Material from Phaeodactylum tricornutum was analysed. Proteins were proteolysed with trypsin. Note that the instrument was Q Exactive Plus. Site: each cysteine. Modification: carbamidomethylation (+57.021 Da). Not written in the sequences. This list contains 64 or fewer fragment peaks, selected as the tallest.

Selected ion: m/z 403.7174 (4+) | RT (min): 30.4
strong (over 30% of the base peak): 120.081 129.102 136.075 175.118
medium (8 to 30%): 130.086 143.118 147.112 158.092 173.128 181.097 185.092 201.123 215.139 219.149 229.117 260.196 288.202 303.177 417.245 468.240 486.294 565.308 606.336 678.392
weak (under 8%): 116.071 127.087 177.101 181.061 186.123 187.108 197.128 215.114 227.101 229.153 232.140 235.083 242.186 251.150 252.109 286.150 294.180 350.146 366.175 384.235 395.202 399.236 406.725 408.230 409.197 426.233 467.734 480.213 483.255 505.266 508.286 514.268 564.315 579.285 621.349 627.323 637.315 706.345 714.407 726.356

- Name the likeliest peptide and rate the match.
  {"VELKDPDHLYVAGR": "99%"}

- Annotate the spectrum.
  175.12 → y1
136.08 → imm(Y)
565.31 → y5
303.18 → y3
201.12 → a2
678.39 → y6
158.09 → y1-17
468.24 → b8(2+) 13C
229.12 → b2
232.14 → y2
467.73 → b8(2+)
514.27 → y9(2+)
350.15 → int PDH
408.23 → y7(2+)
384.24 → y4-18
286.15 → y3-17
215.11 → y2-17
366.18 → int DHL
505.27 → y9-18(2+)

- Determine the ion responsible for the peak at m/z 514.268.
  It is y9(2+) at m/z 514.268: the last 9 residues (PDHLYVAGR), charge 2+.

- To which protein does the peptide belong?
  sn-1-specific diacylglycerol lipase (PTTT1_LOCUS28193, A0A8J9TPC8), residues 446 to 459.

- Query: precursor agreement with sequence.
  Against the calculated m/z of 403.7177, the error is -0.7 ppm.